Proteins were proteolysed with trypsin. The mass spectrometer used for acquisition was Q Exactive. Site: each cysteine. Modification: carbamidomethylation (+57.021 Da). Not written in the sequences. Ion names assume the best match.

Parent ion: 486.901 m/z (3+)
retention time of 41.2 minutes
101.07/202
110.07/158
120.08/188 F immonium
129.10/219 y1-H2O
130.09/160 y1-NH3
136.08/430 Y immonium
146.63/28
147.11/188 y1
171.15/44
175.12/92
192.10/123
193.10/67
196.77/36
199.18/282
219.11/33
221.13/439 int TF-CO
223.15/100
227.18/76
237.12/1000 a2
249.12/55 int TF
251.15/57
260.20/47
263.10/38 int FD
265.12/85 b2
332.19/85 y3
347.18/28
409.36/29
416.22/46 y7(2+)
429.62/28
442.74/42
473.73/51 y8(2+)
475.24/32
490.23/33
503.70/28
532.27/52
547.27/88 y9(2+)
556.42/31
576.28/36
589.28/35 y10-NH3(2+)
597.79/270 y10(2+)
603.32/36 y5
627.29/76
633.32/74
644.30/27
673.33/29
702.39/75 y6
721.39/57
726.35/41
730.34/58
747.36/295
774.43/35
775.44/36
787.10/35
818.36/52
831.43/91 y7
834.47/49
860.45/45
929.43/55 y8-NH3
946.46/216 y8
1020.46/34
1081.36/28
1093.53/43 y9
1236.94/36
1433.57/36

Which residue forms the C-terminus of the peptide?
Lysine, symbol K.

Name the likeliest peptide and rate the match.
TYTFDEVRDNAK
Confidence: very strong